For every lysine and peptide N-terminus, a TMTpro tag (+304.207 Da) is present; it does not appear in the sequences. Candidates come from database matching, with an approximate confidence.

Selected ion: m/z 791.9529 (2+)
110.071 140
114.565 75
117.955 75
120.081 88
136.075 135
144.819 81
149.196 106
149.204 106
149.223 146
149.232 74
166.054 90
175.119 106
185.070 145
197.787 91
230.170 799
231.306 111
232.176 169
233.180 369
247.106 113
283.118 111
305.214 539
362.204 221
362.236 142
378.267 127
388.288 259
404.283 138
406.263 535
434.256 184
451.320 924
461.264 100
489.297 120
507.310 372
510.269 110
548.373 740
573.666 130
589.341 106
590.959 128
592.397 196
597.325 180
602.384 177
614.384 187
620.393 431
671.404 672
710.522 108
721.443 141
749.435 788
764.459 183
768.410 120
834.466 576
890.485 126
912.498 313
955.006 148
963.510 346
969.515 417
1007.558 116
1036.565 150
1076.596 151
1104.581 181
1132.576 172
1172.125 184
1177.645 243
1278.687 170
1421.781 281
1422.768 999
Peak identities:
451.320 y1 +K
614.384 y2 +Y
671.404 y3 +G
834.466 y4 +Y
963.510 y5 +E
1076.596 y6 +L
1177.645 y7 +T
406.263 b1 +T
507.310 b2 +T
620.393 b3 +L
749.435 b4 +E
912.498 b5 +Y
969.515 b6 +G
1132.576 b7 +Y
489.297 b2-H2O
602.384 b3-H2O
378.267 a1
592.397 a3
721.443 a4
1104.581 a7
136.075 Y immonium
305.214 cleaved tag
Sequences that fit:
1) TTLEYGYK | 99%
PTMs: only the fixed ones
Elemental formula: C61[13C]14H117N11[15N]4O21
Monoisotopic mass: 1581.8900 Da
Mass error: +0.8 ppm
Intensity explained: 49%
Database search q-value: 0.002
Species: Mus musculus
Neutral mass: 1581.891 Da
Specificity: one end was not made by the enzyme
Order taken from the database: none

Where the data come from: Origin (species): Mus musculus. Sample details: strain: C57BL/6J; genotype: wild type; mixed in run: ages 6, 15, 24 and 30 months. Cleaved with trypsin. Which instrument? Orbitrap Fusion Lumos.